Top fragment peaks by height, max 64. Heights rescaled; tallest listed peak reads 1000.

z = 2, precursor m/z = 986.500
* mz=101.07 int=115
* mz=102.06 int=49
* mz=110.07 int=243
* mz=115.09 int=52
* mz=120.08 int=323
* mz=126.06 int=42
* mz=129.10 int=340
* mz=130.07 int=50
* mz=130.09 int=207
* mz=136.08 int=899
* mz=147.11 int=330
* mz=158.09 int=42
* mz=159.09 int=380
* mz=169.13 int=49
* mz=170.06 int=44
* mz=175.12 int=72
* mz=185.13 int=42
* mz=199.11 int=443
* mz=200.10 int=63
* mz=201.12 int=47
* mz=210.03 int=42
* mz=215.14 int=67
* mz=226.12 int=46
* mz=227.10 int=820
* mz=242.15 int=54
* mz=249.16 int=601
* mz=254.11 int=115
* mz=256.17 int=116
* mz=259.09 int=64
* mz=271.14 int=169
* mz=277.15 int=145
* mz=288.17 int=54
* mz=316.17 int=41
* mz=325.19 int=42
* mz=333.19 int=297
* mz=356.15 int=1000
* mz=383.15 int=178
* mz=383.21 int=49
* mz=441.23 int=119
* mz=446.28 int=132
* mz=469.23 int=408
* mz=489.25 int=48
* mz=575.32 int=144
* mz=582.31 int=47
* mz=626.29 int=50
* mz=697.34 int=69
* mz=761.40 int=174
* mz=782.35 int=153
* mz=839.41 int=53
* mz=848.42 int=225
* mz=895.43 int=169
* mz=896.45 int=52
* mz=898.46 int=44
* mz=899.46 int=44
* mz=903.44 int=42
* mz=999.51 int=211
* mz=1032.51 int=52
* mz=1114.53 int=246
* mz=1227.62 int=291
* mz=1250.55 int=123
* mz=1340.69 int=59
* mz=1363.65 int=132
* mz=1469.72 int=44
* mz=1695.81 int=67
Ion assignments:
mz,ion
147.11,y1+
333.19,y2+
446.28,y3+
575.32,y4+
761.40,y5+
898.46,y6+
999.51,y7+
1114.53,y8+
1227.62,y9+
1340.69,y10+
1469.72,y11+
1695.81,y13+
848.42,y13++
277.15,b2+
129.10,y1-H2O+
130.09,y1-NH3+
316.17,y2-NH3+
839.41,y13-H2O++
249.16,a2+
199.11,internal-PE-CO
227.10,internal-PE
259.09,internal-EE
356.15,internal-PEE
469.23,internal-PEEI
582.31,internal-PEEIL
697.34,internal-PEEILD
102.06,immonium E
110.07,immonium H
136.08,immonium Y
159.09,immonium W
Assignment: LYPEEILDTHWELWK
Match confidence: very high, 99%
PTMs: none
Theoretical neutral mass: 1970.9778 Da
Share of listed intensity explained: 74%
Bonds covered: 12 of 14
Measured neutral mass: 1970.985 Da
Order not fixed by the main ion series: L1-Y2, P3-E4

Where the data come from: The sample was sourced from Homo sapiens. Sample conditions: material: colon tissue; method: LC-MS/MS, Q Exactive HF. The data were collected using HCD fragmentation.